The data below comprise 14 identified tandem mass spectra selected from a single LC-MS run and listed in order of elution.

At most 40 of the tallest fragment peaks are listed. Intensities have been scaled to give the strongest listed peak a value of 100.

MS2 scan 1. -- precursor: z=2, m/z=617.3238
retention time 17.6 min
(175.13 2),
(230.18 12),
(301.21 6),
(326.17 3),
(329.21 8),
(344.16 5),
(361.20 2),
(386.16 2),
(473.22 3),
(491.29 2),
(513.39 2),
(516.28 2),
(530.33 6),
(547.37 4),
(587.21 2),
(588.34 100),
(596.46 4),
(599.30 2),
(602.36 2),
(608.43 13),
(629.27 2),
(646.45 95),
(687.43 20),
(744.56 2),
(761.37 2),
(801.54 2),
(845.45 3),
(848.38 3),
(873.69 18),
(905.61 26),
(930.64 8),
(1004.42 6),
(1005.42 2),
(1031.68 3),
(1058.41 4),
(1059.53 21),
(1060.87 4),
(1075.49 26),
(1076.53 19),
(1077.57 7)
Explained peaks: 175.13 y1 +R, 361.20 y3 +GE, 547.37 y4 +W, 646.45 y5 +V, 848.38 y7 +SD, 905.61 y8 +G, 329.21 b1 +[TMT6plex]-V, 386.16 b2 +G, 473.22 b3 +S, 588.34 b4 +D, 687.43 b5 +V, 873.69 b6 +W, 930.64 b7 +G, 1059.53 b8 +E, 344.16 y3-NH3, 530.33 y4-NH3, 301.21 a1, 845.45 a6, 1031.68 a8, 608.43 p-H2O++
Best match: [TMT6plex]-VGSDVWGER (confidence 99%)
Modified residues: a TMT 6/10/11-plex tag on the N-terminus
Monoisotopic mass: 1232.6352 Da
Matched intensity: 77%

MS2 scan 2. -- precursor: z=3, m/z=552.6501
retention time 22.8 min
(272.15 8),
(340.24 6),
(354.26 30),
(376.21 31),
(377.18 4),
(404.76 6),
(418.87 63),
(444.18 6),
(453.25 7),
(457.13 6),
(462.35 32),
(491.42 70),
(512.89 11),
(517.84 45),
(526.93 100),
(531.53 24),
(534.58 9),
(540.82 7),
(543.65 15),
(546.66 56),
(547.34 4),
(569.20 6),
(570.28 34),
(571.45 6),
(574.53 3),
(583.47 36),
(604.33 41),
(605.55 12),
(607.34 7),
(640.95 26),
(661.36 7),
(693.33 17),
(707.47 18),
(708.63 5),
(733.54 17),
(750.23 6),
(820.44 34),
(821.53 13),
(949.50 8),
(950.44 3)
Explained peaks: 376.21 y1 +K[TMT6plex], 491.42 y2 +D, 604.33 y3 +I, 733.54 y4 +E, 820.44 y5 +S, 949.50 y6 +E, 543.65 y7++ +H, 457.13 b2 +[TMT6plex]-NI, 570.28 b3 +L, 707.47 b4 +H, 354.26 b4++, 418.87 b5++ +E, 462.35 b6++ +S, 526.93 b7++ +E, 583.47 b8++ +I, 640.95 b9++ +D, 453.25 b6-H2O++, 517.84 b7-H2O++, 546.66 p-H2O+++, 377.18 y1 isotope, 571.45 b3 isotope, 708.63 b4 isotope, 821.53 y5 isotope, 950.44 y6 isotope
Best match: [TMT6plex]-NILHESEIDK[TMT6plex] (confidence 99%)
Modified residues: a TMT 6/10/11-plex tag on the N-terminus and a TMT 6/10/11-plex tag on K10
Monoisotopic mass: 1654.9296 Da
Matched intensity: 83%

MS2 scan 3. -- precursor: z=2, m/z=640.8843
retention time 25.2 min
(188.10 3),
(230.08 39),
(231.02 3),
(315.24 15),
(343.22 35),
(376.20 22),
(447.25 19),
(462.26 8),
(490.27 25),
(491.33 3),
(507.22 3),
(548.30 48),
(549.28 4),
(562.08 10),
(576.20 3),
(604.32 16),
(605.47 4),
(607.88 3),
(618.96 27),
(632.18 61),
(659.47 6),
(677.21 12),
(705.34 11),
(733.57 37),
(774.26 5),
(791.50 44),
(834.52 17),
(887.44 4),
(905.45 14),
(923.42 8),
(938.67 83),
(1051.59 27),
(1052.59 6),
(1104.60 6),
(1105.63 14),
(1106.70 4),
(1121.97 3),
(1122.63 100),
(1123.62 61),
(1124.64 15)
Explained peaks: 376.20 y1 +K[TMT6plex], 447.25 y2 +A, 548.30 y3 +T, 677.21 y4 +E, 791.50 y5 +N, 938.67 y6 +F, 343.22 b1 +[TMT6plex]-L, 490.27 b2 +F, 604.32 b3 +N, 834.52 b5 +ET, 905.45 b6 +A, 659.47 y4-H2O, 774.26 y5-NH3, 887.44 b6-H2O, 315.24 a1, 462.26 a2, 576.20 a3, 705.34 a4, 632.18 p-H2O++, 491.33 b2 isotope, 549.28 y3 isotope, 605.47 b3 isotope
Best match: [TMT6plex]-LFNETAK[TMT6plex] (confidence 99%)
Modified residues: a TMT 6/10/11-plex tag on the N-terminus and a TMT 6/10/11-plex tag on K7
Monoisotopic mass: 1279.7542 Da
Matched intensity: 55%

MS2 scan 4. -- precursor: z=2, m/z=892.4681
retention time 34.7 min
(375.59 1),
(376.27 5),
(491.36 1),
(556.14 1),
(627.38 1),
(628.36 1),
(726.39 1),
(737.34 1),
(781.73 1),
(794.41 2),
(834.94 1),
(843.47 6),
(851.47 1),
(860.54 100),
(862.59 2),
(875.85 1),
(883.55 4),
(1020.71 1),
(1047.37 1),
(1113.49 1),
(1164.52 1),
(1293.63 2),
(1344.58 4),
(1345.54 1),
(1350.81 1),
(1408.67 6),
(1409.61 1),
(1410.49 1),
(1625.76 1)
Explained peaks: 376.27 y1 +K[TMT6plex], 1408.67 b11, 883.55 p-H2O++, 1409.61 b11 isotope
Best match: [TMT6plex]-GM[Oxidation]GEAVQEFVDK[TMT6plex] (confidence 90%)
Modified residues: a TMT 6/10/11-plex tag on the N-terminus, oxidation on M2 and a TMT 6/10/11-plex tag on K12
Monoisotopic mass: 1782.9228 Da
Matched intensity: 11%

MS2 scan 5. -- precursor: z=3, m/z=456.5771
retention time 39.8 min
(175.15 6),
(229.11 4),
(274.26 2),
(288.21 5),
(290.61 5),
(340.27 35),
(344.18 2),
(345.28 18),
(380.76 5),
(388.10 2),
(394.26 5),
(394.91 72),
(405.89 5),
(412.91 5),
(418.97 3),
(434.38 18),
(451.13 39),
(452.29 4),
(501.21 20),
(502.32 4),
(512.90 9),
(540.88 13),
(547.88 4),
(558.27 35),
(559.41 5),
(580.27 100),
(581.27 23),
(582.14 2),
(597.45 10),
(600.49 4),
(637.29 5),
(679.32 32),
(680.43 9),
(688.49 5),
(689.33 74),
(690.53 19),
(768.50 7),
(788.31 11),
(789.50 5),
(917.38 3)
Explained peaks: 175.15 y1 +R, 288.21 y2 +L, 580.27 y4 +EY, 290.61 y4++, 679.32 y5 +V, 340.27 y5++, 405.89 y6++ +M, 434.38 y7++ +G, 501.21 b3 +[TMT6plex]-DGV, 558.27 b4 +G, 689.33 b5 +M, 788.31 b6 +V, 394.91 b6++, 917.38 b7 +E, 540.88 b8++ +Y, 597.45 b9++ +L, 345.28 b5++ or b1, 502.32 b3 isotope, 559.41 b4 isotope, 581.27 y4 isotope, 680.43 y5 isotope, 690.53 b5 isotope, 789.50 b6 isotope
Best match: [TMT6plex]-DGVGMVEYLR (confidence 99%)
Modified residues: a TMT 6/10/11-plex tag on the N-terminus
Monoisotopic mass: 1366.7118 Da
Matched intensity: 83%

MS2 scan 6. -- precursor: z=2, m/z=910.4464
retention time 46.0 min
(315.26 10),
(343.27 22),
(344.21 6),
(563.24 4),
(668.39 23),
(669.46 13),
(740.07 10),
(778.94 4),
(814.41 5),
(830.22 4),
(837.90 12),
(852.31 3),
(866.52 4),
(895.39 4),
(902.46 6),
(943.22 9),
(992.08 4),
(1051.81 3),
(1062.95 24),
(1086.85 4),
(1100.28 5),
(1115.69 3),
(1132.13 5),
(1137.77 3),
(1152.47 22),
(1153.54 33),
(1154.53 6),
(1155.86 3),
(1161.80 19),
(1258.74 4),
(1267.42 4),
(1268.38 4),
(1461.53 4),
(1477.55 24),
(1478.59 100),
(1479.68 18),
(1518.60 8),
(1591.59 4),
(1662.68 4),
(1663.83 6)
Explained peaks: 563.24 y4, 1152.47 y9, 1267.42 y10 +D, 1477.55 y12 +PI, 343.27 b1 +[TMT6plex]-I, 668.39 b4 +PID, 895.39 b6-H2O, 315.26 a1, 669.46 b4 isotope
Best match: [TMT6plex]-IPIDNMTNEMEQR (confidence 90%)
Modified residues: a TMT 6/10/11-plex tag on the N-terminus
Monoisotopic mass: 1818.8807 Da
Matched intensity: 28%

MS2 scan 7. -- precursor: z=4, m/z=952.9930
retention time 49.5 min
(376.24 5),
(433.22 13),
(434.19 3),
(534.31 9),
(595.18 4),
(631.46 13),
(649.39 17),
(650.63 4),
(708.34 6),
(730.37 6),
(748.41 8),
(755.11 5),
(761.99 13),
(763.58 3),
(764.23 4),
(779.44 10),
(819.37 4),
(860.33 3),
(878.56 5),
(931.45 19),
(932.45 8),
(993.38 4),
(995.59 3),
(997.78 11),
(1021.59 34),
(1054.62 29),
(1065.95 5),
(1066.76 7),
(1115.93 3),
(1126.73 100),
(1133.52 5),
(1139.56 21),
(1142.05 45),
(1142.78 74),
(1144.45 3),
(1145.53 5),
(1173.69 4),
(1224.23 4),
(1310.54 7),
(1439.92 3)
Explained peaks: 376.24 y1 +K[TMT6plex], 433.22 y2 +G, 534.31 y3 +T, 649.39 y4 +D, 748.41 y5 +V, 819.37 y6 +A, 631.46 y10++, 1439.92 y23++, 860.33 b6, 931.45 b7 +A, 1142.05 b17++, 730.37 y5-H2O, 997.78 y15-H2O++, 1126.73 y17-H2O++, 434.19 y2 isotope
Best match: [TMT6plex]-EEETAAAPPVEEGEEQK[TMT6plex]PPAAEELAVDTGK[TMT6plex] (confidence 90%)
Modified residues: a TMT 6/10/11-plex tag on the N-terminus, a TMT 6/10/11-plex tag on K17 and a TMT 6/10/11-plex tag on K30
Monoisotopic mass: 3807.9511 Da
Matched intensity: 49%

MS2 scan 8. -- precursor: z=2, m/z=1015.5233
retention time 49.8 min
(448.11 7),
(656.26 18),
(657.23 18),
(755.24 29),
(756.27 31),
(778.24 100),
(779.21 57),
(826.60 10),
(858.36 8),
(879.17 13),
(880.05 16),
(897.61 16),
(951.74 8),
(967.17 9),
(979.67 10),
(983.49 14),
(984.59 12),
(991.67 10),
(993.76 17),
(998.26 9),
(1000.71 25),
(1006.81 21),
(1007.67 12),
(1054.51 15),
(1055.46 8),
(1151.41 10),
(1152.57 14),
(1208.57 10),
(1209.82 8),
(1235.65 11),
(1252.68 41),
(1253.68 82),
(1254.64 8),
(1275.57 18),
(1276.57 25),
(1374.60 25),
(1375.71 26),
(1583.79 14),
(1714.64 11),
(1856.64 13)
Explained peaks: 656.26 y6, 755.24 y7 +V, 1054.51 y10 +GLE, 1151.41 y11 +P, 1252.68 y12 +T, 448.11 b2 +[TMT6plex]-SM, 778.24 b6, 1275.57 b11, 1374.60 b12 +V, 1235.65 y12-NH3, 779.21 b6 isotope, 1055.46 y10 isotope, 1375.71 b12 isotope
Best match: [TMT6plex]-SMGTGDTPGLEVPSSPLR (confidence 90%)
Modified residues: a TMT 6/10/11-plex tag on the N-terminus
Monoisotopic mass: 2029.0353 Da
Matched intensity: 45%

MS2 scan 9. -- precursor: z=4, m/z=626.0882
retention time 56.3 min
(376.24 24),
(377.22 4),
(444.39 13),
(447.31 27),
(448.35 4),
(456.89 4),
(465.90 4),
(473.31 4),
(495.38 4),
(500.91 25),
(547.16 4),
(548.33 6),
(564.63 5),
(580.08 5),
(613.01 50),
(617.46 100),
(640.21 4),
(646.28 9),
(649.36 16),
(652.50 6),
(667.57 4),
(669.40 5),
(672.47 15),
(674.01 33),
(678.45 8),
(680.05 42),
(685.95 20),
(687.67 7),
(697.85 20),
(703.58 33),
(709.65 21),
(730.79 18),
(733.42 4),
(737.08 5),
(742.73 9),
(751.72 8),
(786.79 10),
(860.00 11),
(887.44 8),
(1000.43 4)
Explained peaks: 376.24 y1 +K[TMT6plex], 447.31 y2 +A, 548.33 y3 +T, 649.36 y4 +T, 465.90 y7++ +PIA, 580.08 y9++ +EV, 547.16 b3 +[TMT6plex]-AMD, 887.44 b6 +PQD, 444.39 b6++, 1000.43 b7 +L, 500.91 b7++, 672.47 b10++ +QNT, 786.79 b12++ +EV, 678.45 y11-H2O++, 613.01 b9-H2O++, 377.22 y1 isotope, 448.35 y2 isotope
Best match: [TMT6plex]-AMDPQDLQNTEVPIATTAK[TMT6plex] (confidence 99%)
Modified residues: a TMT 6/10/11-plex tag on the N-terminus and a TMT 6/10/11-plex tag on K19
Monoisotopic mass: 2500.3249 Da
Matched intensity: 38%

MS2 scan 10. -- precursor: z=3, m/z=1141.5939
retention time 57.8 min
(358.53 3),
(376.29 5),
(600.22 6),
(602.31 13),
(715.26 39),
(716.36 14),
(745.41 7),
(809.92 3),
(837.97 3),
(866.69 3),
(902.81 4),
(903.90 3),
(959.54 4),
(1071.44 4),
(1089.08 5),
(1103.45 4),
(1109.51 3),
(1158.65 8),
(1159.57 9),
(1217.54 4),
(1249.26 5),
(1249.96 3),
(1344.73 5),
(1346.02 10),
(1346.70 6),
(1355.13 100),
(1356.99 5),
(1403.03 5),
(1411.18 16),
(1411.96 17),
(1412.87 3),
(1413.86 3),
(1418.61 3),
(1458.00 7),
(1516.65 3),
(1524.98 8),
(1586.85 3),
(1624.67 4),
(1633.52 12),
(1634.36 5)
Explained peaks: 376.29 y1 +K[TMT6plex], 602.31 y3 +PE, 959.54 y4 +K[TMT6plex], 1158.65 y6 +AQ, 1344.73 y8 +SV, 1586.85 y10 +EL, 902.81 y12++ +MS, 1103.45 y16++, 1249.26 y19++ +GSF, 1355.13 y21++ +PN, 1411.96 y22++ +D, 600.22 b3 +[TMT6plex]-QLE, 715.26 b4 +D, 1217.54 b9, 1418.61 b11 +SN, 745.41 b12++ +A, 809.92 b13++ +E, 1411.18 b22++, 1159.57 b20-H2O++, 1346.02 y21-H2O++ or y21-NH3++, 716.36 b4 isotope
Best match: [TMT6plex]-QLEDPNGSFSNAEMSELSVAQK[TMT6plex]PEK[TMT6plex] (confidence 99%)
Modified residues: a TMT 6/10/11-plex tag on the N-terminus, a TMT 6/10/11-plex tag on K22 and a TMT 6/10/11-plex tag on K25
Monoisotopic mass: 3421.7644 Da
Matched intensity: 76%

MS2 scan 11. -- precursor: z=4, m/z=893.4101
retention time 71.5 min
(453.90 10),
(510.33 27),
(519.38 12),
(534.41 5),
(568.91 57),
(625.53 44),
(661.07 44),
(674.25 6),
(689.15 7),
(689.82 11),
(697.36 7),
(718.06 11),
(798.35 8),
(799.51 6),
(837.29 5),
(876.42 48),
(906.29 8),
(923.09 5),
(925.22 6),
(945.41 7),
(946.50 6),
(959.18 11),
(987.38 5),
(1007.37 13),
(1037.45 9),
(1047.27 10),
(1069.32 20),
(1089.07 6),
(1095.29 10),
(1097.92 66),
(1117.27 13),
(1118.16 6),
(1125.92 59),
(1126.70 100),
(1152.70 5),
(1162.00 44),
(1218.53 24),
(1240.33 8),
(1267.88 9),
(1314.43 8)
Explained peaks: 534.41 y6, 697.36 y7 +Y, 798.35 y8 +T, 945.41 y9 +F, 923.09 y17++, 987.38 y18++ +E, 1069.32 y19++ +Y, 1097.92 y20++ +G, 1125.92 y21++ +G, 1218.53 y23++ +LA, 1267.88 y24++ +V, 674.25 b5, 837.29 b6 +Y, 1037.45 b8 +SL, 519.38 b8++, 568.91 b9++ +V, 625.53 b10++ +L, 661.07 b11++ +A, 718.06 b13++ +GG, 1240.33 b22++, 1152.70 y22-H2O++, 1117.27 y21-H2O++ or y21-NH3++, 946.50 y9 isotope
Best match: [TMT6plex]-SNDGAYSLVLAGGYEDDVDHGNFFTYTGSGGR (confidence 90%)
Modified residues: a TMT 6/10/11-plex tag on the N-terminus
Monoisotopic mass: 3569.6174 Da
Matched intensity: 57%

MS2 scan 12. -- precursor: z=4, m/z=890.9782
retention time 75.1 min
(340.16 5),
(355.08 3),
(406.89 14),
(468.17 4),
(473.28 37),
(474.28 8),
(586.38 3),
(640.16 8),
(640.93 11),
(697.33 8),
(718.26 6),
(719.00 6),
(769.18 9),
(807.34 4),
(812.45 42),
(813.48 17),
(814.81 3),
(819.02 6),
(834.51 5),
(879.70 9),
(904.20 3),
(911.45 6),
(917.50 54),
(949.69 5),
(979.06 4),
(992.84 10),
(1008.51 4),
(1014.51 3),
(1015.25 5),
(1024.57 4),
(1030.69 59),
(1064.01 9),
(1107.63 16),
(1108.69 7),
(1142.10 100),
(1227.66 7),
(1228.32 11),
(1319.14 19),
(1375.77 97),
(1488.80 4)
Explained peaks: 473.28 y2 +PK[TMT6plex], 586.38 y3 +L, 812.45 y5 +PE, 406.89 y5++, 769.18 y11++, 834.51 y12++ +M, 979.06 y15++ +DSS, 1014.51 y16++ +A, 1227.66 y20++, 819.02 y20+++, 697.33 b4, 1008.51 b7 +PVD, 1107.63 b8 +V, 904.20 b15++, 1064.01 b18++ +SMT, 1319.14 b22++, 474.28 y2 isotope, 813.48 y5 isotope, 1108.69 b8 isotope
Best match: [TMT6plex]-LPEQPVDVPSEIADSSMTRPQELPELPK[TMT6plex] (confidence 90%)
Modified residues: a TMT 6/10/11-plex tag on the N-terminus and a TMT 6/10/11-plex tag on K28
Monoisotopic mass: 3559.8849 Da
Matched intensity: 35%

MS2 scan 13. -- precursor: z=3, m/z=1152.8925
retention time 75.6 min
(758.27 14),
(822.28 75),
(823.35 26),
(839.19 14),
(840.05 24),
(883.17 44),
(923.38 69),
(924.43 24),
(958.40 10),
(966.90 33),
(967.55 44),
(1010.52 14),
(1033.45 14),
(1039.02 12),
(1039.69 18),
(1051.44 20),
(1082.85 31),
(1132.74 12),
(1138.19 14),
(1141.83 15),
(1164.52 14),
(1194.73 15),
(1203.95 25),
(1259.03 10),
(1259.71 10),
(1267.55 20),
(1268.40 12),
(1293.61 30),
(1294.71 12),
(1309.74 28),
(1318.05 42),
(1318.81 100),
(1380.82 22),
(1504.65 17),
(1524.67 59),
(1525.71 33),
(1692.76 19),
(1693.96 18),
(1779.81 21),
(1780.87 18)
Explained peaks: 822.28 y6, 923.38 y7 +T, 1051.44 y8 +Q, 1164.52 y9 +L, 883.17 y15++, 966.90 y17++ +PA, 1010.52 y18++ +S, 1039.02 y19++ +G, 1082.85 y20++ +S, 1293.61 b11, 1524.67 b14 +SGS, 1692.76 b16 +PA, 1779.81 b17 +S, 1267.55 b24++, 1318.05 b25++ +T, 1504.65 b28++ +PQF, 1138.19 b22-H2O++, 1194.73 b23-H2O++, 958.40 y17-NH3++ or y17-H2O++, 1033.45 b9 or y8-H2O, 1259.03 b24-H2O++ or b24-NH3++, 823.35 y6 isotope, 924.43 y7 isotope, 1294.71 b11 isotope, 1525.71 b14 isotope, 1780.87 b17 isotope
Best match: [TMT6plex]-VASSSSGNNFLSGSPASPMGDILQTPQFQM[Oxidation]R (confidence 90%)
Modified residues: a TMT 6/10/11-plex tag on the N-terminus and oxidation on M30
Monoisotopic mass: 3455.6652 Da
Matched intensity: 66%

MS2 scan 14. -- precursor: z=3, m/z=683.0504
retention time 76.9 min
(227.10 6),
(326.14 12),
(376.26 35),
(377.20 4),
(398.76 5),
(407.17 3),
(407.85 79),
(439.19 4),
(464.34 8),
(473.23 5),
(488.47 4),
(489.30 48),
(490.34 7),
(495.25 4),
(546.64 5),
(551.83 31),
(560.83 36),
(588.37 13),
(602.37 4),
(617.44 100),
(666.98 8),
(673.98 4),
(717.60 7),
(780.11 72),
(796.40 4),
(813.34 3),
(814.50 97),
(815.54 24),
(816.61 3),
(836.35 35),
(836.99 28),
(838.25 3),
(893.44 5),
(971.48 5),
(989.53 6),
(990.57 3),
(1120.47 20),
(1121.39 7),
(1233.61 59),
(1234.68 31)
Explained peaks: 376.26 y1 +K[TMT6plex], 489.30 y2 +I, 588.37 y3 +V, 814.50 y5 +PE, 407.85 y5++, 464.34 y6++ +I, 989.53 b7, 495.25 b7++, 1120.47 b8 +M, 560.83 b8++, 1233.61 b9 +I, 617.44 b9++, 780.11 b12++ +PEV, 836.35 b13++ +I, 796.40 y5-H2O, 971.48 b7-H2O, 551.83 b8-H2O++, 377.20 y1 isotope, 490.34 y2 isotope, 815.54 y5 isotope, 990.57 b7 isotope, 1121.39 b8 isotope, 1234.68 b9 isotope
Best match: [TMT6plex]-ELDTVDSMIPEVIK[TMT6plex] (confidence 99%)
Modified residues: a TMT 6/10/11-plex tag on the N-terminus and a TMT 6/10/11-plex tag on K14
Monoisotopic mass: 2046.1324 Da
Matched intensity: 87%

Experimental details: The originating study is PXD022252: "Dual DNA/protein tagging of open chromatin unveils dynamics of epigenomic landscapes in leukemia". Derived from Homo sapiens. The study introduces iDAPT, a combined transposase/peroxidase method that tags DNA and proteins at accessible chromatin, and uses iDAPT-MS to identify proteins bound to open chromatin. It was applied to human leukemia cell lines, including granulocytic differentiation of acute promyelocytic leukemia cells. Conditions are multiplexed by TMT labelling within each run. Biotin-labelled nuclear lysates enriched on streptavidin beads, on-bead LysC/trypsin digestion, TMT labelling, pooling, basic reversed-phase fractionation into 24 fractions; nanoLC on Accucore C18, Orbitrap Fusion with SPS-MS3 TMT quantification. Experimental condition: material: nuclear lysate; extract: streptavidin enrichment of biotin-tagged chromatin proteins. The proteins underwent trypsin digestion. Precursors were fragmented using CID; instrument: LTQ Orbitrap. Fragment tolerance: 0.5 m/z.